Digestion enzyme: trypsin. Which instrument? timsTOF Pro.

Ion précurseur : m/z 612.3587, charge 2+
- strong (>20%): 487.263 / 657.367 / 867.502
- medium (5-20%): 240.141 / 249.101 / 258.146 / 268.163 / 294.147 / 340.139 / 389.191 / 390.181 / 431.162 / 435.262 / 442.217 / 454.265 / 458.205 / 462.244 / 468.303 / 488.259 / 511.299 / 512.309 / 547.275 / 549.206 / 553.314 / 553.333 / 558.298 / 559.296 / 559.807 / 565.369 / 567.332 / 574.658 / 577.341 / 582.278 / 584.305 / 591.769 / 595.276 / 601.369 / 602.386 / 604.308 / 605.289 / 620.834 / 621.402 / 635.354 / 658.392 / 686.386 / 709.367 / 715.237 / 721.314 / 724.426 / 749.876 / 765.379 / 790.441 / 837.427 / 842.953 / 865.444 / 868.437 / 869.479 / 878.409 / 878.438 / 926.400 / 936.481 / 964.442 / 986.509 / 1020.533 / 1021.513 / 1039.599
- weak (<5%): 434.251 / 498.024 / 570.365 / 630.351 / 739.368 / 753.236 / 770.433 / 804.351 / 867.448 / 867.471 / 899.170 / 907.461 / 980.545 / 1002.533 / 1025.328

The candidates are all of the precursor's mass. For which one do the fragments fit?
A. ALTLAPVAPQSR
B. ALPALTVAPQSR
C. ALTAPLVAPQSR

C.

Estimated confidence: 99%
What each peak is: b3-H2O at 268.163; y8++ at 434.251; b5 at 454.265; y4 at 487.263; y5 at 558.298; y6 at 657.367; y8 at 867.502